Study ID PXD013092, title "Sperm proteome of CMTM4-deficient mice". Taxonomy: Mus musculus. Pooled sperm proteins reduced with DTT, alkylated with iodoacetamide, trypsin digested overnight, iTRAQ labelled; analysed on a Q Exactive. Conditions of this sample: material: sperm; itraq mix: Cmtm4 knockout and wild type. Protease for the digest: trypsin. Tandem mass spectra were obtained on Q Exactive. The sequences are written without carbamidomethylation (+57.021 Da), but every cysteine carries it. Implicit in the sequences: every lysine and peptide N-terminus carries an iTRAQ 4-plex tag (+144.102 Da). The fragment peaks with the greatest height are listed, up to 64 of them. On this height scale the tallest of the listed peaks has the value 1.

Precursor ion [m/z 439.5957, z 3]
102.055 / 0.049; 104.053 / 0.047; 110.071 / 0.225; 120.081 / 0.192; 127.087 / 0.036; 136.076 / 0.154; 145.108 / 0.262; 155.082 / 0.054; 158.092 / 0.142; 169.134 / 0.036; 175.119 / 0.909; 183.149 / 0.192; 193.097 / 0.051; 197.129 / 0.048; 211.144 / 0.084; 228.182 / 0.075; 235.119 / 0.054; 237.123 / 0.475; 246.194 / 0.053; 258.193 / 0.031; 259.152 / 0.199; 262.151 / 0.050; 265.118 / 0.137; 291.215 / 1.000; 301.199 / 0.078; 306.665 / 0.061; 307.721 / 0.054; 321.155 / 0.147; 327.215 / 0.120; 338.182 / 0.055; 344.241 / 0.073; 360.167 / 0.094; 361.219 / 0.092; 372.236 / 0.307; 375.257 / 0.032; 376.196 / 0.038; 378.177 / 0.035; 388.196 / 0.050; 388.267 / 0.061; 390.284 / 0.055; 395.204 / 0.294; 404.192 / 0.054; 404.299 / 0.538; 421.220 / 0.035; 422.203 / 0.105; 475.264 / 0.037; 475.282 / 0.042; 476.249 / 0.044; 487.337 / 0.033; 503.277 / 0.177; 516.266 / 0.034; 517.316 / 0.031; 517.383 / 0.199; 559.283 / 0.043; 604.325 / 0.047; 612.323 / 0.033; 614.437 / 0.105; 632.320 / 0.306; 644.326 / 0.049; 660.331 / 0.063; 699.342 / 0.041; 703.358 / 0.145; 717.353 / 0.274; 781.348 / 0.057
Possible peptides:
1. NIMEAPLLK	fairly high
PTMs: only the fixed ones
Chemical formula: C54[13C]6H105N13[15N]2O15S
Monoisotopic mass: 1315.7777 Da
Error: -9.4 ppm
Explained intensity: 41%
Peaks accounted for: imm. E 102.055; imm. M 104.053; cleaved tag 145.108; b1 259.152; y1 291.215; y4^2 307.721; a2 344.241; b2 372.236; y2 404.299; a3 475.282; b3 503.277; y3 517.383; a4 604.325; y4 614.437; b4 632.320; b5 703.358